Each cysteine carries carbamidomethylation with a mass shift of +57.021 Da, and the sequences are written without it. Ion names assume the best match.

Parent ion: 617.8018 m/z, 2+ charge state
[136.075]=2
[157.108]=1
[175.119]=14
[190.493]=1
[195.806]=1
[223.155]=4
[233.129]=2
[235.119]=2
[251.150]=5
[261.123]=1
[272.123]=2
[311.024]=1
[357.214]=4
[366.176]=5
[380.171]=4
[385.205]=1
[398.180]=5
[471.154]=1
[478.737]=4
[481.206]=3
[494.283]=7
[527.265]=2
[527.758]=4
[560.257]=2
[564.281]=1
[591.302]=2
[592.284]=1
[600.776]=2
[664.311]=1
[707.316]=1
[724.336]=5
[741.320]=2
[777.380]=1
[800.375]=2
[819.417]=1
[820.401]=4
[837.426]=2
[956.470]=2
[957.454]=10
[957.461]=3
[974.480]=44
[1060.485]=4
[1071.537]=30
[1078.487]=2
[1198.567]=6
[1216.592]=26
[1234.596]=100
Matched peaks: immonium Y at 136.075, y1-H2O+ at 157.108, y1+ at 175.119, internal HI-CO at 223.155, a2+ at 233.129, internal PH at 235.119, internal HI at 251.150, b2+ at 261.123, internal HID at 366.176, b3-H2O+ at 380.171, b3+ at 398.180, y7-H2O++ at 478.737, internal HIDD at 481.206, y3+ at 494.283, y8-H2O++ at 527.265, y8-NH3++ at 527.758, y4-H2O+ at 591.302, y4-NH3+ at 592.284, y5-NH3+ at 707.316, y5+ at 724.336, b6+ at 741.320, y6-H2O+ at 819.417, y6-NH3+ at 820.401, y6+ at 837.426, y7-H2O+ at 956.470, y7-NH3+ at 957.454, y7+ at 974.480, b8+ at 1060.485, y8+ at 1071.537, parent+ at 1234.596
Ranked matches:
1. YPHIDDYRR: confident, 99%
Modifications: none; Chemical formula: C55H79N17O16; Calculated monoisotopic mass: 1233.5891 Da; Explained intensity: 83%; Cleavages seen: 6 of 8; Species: Trichoplusia ni; Residues whose order the peaks leave open: Y7-R8

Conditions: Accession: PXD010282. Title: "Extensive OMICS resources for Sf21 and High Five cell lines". The study covers Spodoptera frugiperda and Trichoplusia ni. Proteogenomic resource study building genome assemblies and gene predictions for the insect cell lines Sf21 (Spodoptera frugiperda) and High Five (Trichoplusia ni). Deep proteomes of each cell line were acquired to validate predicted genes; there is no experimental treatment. The peptides result from digestion with trypsin. The peak lists were processed by MaxQuant, which moves fragments of known charge to their 1+ m/z.